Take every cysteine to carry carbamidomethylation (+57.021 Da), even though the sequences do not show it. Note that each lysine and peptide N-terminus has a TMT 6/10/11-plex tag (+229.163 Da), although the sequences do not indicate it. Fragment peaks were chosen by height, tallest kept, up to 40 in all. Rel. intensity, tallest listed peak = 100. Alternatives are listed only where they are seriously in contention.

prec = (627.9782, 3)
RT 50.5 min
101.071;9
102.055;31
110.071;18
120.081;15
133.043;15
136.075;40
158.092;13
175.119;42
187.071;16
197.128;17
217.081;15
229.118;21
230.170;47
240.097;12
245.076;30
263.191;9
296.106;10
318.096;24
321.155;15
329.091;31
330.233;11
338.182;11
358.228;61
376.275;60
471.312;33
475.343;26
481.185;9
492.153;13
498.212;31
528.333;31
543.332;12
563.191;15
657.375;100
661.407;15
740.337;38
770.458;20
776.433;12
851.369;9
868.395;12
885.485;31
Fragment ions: 175.12 is y1 +R; 338.18 is y2 +Y; 498.21 is y3 +C; 740.34 is y5 +IE; 868.40 is y6 +Q; 358.23 is b1 +Q; 471.31 is b2 +I; 528.33 is b3 +G; 657.38 is b4 +E; 770.46 is b5 +I; 885.49 is b6 +D; 158.09 is y1-NH3; 321.16 is y2-NH3; 481.19 is y3-NH3; 851.37 is y6-NH3; 330.23 is a1; 187.07 is internal GE; 217.08 is internal DE-CO; 229.12 is internal ID; 245.08 is internal DE; 101.07 is immonium Q; 102.06 is immonium E; 133.04 is immonium C(cam); 136.08 is immonium Y; 230.17 is intact tag
Best match: QIGEIDEQIECYR
Assignment confidence: very strong, 99%
Mods: only the fixed ones | Calculated monoisotopic mass: 1880.9141 Da | Mass error: -0.7 ppm | Explained intensity: 70% | Backbone bonds with an ion: 11 of 12 | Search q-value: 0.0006 | Residues whose order the peaks leave open: I9-E10

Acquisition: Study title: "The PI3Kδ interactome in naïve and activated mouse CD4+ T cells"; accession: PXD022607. Source organism: Mus musculus. Experimental condition: material: CD4+ T cell blasts; extract: streptavidin affinity purification; mixed: p110δ-AviTag vs control pull-down, unstimulated vs TCR-stimulated. The enzyme used for digestion was trypsin. Recorded with HCD fragmentation (instrument: Q Exactive Plus).